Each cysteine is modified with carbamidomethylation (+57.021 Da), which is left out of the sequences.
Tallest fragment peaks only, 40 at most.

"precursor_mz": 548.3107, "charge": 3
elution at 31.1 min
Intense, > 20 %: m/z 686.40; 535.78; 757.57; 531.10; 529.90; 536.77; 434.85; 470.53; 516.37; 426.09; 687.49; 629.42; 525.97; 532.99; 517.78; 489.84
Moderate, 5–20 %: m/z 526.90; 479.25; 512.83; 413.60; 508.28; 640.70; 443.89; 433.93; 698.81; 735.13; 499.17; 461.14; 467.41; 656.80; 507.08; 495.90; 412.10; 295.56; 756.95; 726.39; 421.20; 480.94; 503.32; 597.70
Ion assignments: 516.37 = y4, 629.42 = y5, 686.40 = y6, 757.57 = y7, 443.89 = b9^2, 479.25 = b10^2, 735.13 = b15^2, 434.85 = b9-18^2, 687.49 = y6 13C
Possible sequences: {"QATKDAGTIAGLEVLR": "85%"}
Elemental formula: C70H123N21O24 | Error: +3.2 ppm | Cleavages seen: 5 of 15 | Neutral mass: 1641.910 Da

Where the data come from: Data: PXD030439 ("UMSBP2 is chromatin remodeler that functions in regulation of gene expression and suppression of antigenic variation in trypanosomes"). The analysed material came from Trypanosoma brucei. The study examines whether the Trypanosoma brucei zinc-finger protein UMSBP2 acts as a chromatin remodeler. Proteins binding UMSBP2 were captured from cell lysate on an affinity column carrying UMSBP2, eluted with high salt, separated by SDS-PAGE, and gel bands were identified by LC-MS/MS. The sample: material: cell lysate; treatment: affinity pull-down with TbUMSBP2 bait; extract: high-salt eluate, SDS-PAGE gel band, tryptic digest. Peptides were produced with trypsin as the protease. The measurements used LTQ Orbitrap as the mass spectrometer and CID for fragmentation. Fragment m/z values are accurate only to about 0.5.